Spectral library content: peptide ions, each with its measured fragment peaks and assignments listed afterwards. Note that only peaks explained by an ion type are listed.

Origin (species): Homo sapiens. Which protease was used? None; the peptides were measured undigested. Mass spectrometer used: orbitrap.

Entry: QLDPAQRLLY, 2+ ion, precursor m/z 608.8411
84.045 (rel. int. 144) [immonium Q-NH3]
86.097 (rel. int. 672) [immonium L/I]
88.040 (rel. int. 61) [immonium D]
101.072 (rel. int. 94) [a1]
136.076 (rel. int. 291) [immonium Y]
182.082 (rel. int. 174) [y1]
185.092 (rel. int. 29) [DP-CO internal]
213.086 (rel. int. 30) [DP internal]
214.155 (rel. int. 214) [a2]
224.139 (rel. int. 93) [b2-H2O]
225.123 (rel. int. 151) [b2-NH3]
242.150 (rel. int. 51) [b2]
295.166 (rel. int. 30) [y2]
339.167 (rel. int. 195) [b3-H2O]
340.152 (rel. int. 59) [b3-NH3]
357.176 (rel. int. 47) [b3]
437.201 (rel. int. 27) [b4-NH3]
453.258 (rel. int. 62) [PAQR internal]
564.348 (rel. int. 49) [y4]
692.410 (rel. int. 82) [y5]
763.442 (rel. int. 74) [y6]
792.402 (rel. int. 88) [b7-NH3]
860.502 (rel. int. 1000) [y7]
905.481 (rel. int. 69) [b8-NH3]
975.528 (rel. int. 210) [y8]
1017.585 (rel. int. 36) [b9-H2O]
How sure: almost certain, 99%

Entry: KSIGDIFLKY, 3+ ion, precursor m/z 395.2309
84.082 (rel. int. 523) [immonium K-NH3]
86.097 (rel. int. 1000) [immonium L/I]
101.108 (rel. int. 35) [a1]
120.081 (rel. int. 967) [immonium F]
136.076 (rel. int. 114) [immonium Y]
173.057 (rel. int. 15) [GD internal]
173.129 (rel. int. 37) [SI-CO internal]
182.082 (rel. int. 34) [y1]
198.124 (rel. int. 24) [b2-H2O]
199.108 (rel. int. 41) [b2-NH3]
201.124 (rel. int. 67) [SI internal]
216.135 (rel. int. 31) [b2]
233.165 (rel. int. 122) [IF-CO internal]
242.187 (rel. int. 192) [LK internal]
261.160 (rel. int. 43) [IF internal]
286.140 (rel. int. 34) [IGD internal]
293.151 (rel. int. 49) [y2-NH3]
310.177 (rel. int. 346) [y2]
311.211 (rel. int. 15) [b3-H2O]
329.218 (rel. int. 49) [b3]
368.230 (rel. int. 18) [b4-H2O]
373.172 (rel. int. 54) [SIGD internal]
386.240 (rel. int. 52) [b4]
399.224 (rel. int. 12) [IGDI internal]
423.261 (rel. int. 200) [y3]
483.256 (rel. int. 108) [b5-H2O]
501.268 (rel. int. 498) [b5]
570.329 (rel. int. 235) [y4]
596.340 (rel. int. 43) [b6-H2O]
614.353 (rel. int. 154) [b6]
How sure: almost certain, 99%

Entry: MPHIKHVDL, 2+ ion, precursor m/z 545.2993
84.081 (rel. int. 742) [immonium K-NH3]
86.097 (rel. int. 1000) [immonium L/I]
88.040 (rel. int. 71) [immonium D]
104.053 (rel. int. 352) [immonium M]
110.072 (rel. int. 786) [immonium H]
132.102 (rel. int. 109) [y1]
201.106 (rel. int. 55) [a2]
231.124 (rel. int. 77) [b4-H2O²⁺]
247.129 (rel. int. 192) [y2]
352.163 (rel. int. 47) [HVD internal]
366.160 (rel. int. 64) [b3]
379.244 (rel. int. 43) [HIK internal]
479.775 (rel. int. 126) [y8²⁺]
480.261 (rel. int. 75) [KHVD internal]
483.259 (rel. int. 171) [y4]
593.340 (rel. int. 33) [y5-H2O]
611.349 (rel. int. 196) [y5]
724.431 (rel. int. 162) [y6]
726.384 (rel. int. 98) [b6-H2O]
861.488 (rel. int. 511) [y7]
958.549 (rel. int. 41) [y8]
How sure: almost certain, 99%

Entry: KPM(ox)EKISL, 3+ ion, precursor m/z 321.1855
84.045 (rel. int. 68) [immonium E-H2O]
84.082 (rel. int. 376) [immonium K-NH3]
86.097 (rel. int. 1000) [immonium L/I]
101.108 (rel. int. 13) [a1]
102.056 (rel. int. 14) [immonium E]
104.054 (rel. int. 23) [immonium M]
132.102 (rel. int. 131) [y1]
201.124 (rel. int. 25) [y2-H2O]
209.129 (rel. int. 114) [b2-NH3]
219.134 (rel. int. 32) [y2]
226.156 (rel. int. 177) [b2]
502.232 (rel. int. 31) [b4]
566.333 (rel. int. 17) [b5-CH4SO]
630.328 (rel. int. 22) [b5]
How sure: almost certain, 99%